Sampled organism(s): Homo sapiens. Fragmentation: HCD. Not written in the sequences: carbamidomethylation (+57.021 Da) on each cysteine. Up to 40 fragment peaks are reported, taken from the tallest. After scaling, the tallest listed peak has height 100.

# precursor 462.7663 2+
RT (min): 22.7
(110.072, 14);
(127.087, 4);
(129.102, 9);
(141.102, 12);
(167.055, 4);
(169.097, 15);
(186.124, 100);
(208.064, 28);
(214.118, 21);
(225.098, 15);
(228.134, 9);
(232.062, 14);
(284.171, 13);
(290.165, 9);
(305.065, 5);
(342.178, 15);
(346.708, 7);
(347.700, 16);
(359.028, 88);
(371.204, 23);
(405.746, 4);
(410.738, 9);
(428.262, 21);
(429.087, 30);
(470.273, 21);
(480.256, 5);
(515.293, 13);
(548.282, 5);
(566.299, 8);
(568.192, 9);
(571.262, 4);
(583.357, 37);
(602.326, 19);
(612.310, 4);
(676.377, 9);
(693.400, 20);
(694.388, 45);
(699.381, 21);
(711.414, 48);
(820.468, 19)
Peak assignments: y(2)+ at 284.171; y(3)+ at 371.204; y(4)+ at 470.273; y(5)+ at 583.357; y(6)+ at 711.414; y(7)++ at 405.746; b(2)+ at 214.118; b(3)+ at 342.178; y(1)-H2O+ at 129.102; y(6)-H2O+ at 693.400; y(6)-NH3+ at 694.388; y(6)-NH3++ at 347.700; a(2)+ at 186.124; internal SH at 225.098; internal VQ at 228.134; immonium H at 110.072
Best hit: NVQLVSHK
Confidence: 99%
PTMs: none | Calculated monoisotopic mass: 923.5189 Da | Bonds covered: 6 of 7 | Measured neutral mass: 923.518 Da | Order not fixed by the main ion series: H7-K8